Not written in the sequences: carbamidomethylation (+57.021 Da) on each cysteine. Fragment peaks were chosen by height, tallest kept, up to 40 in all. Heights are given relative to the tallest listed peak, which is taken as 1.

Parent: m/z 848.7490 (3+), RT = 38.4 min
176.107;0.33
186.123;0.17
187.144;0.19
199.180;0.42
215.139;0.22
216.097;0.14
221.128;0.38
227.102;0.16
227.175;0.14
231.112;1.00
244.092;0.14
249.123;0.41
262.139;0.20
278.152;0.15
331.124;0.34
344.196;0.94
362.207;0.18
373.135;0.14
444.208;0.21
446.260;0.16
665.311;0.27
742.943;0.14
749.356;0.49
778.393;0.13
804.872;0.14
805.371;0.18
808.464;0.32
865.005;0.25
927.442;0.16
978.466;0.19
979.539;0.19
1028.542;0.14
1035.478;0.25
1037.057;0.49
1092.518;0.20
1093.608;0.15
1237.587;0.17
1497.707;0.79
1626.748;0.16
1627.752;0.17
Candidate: FTLIDTGGIEPYSEDKIMQQMK
Reliability: high
Mods: none | Monoisotopic mass: 2543.2288 Da | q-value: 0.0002 | Protein: GTPase Der (der, A3DE77) | Taxon: Acetivibrio thermocellus | Observed mass: 2543.225 Da
Fragment matches: {"278.152": "y2", "665.311": "y5", "778.393": "y6", "1237.587": "y10", "1497.707": "y12", "749.356": "y12^2+", "1626.748": "y13", "927.442": "y16^2+", "1035.478": "y18^2+", "249.123": "b2", "362.207": "b3", "804.872": "y13-H2O^2+", "805.371": "y13-NH3^2+", "231.112": "b2-H2O", "344.196": "b3-H2O", "221.128": "a2", "187.144": "TL-CO internal", "199.180": "LI-CO internal", "215.139": "TL internal", "216.097": "TGG internal", "227.102": "EP internal", "227.175": "LI internal", "331.124": "DTGG internal", "1627.752": "y13 isotope"}

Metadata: Protease: trypsin. Acquired on Q Exactive with HCD.